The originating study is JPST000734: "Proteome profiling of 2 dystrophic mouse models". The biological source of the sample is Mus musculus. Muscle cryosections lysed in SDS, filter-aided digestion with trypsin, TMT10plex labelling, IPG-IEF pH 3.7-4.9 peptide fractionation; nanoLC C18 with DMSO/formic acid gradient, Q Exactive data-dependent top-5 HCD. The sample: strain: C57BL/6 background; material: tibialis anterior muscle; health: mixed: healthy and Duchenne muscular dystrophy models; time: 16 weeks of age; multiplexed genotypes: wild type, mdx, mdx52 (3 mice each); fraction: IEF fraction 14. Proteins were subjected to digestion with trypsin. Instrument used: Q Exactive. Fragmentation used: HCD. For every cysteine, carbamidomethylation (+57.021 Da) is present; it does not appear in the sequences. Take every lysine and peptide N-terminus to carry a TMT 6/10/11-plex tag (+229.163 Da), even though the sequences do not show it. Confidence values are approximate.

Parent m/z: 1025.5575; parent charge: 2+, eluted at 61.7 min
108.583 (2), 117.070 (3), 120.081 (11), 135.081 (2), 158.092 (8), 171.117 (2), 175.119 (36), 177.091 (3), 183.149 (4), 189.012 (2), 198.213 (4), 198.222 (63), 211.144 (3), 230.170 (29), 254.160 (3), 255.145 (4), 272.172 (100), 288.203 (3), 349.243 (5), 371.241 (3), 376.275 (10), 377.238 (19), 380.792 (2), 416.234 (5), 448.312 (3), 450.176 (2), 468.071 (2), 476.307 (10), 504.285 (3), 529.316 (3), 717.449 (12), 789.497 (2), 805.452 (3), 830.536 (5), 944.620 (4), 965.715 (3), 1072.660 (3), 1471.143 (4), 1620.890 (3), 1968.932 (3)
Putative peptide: FVLQLLELFDSEDPR
Match confidence: confident
Formula: C92[13C]4H149N20[15N]O28
Calculated monoisotopic mass: 2049.0985 Da
Intensity explained: 63%
Bonds covered: 7 of 14
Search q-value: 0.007
Residues the ladder does not order: L3-Q4, L6-E7, L8-D13
Marked peaks: 175.119 [y1]; 272.172 [y2]; 377.238 [b1]; 476.307 [b2]; 717.449 [b4]; 830.536 [b5]; 1072.660 [b7]; 158.092 [y1-NH3]; 254.160 [y2-H2O]; 255.145 [y2-NH3]; 349.243 [a1]; 448.312 [a2]; 120.081 [immonium F]; 230.170 [cleaved tag]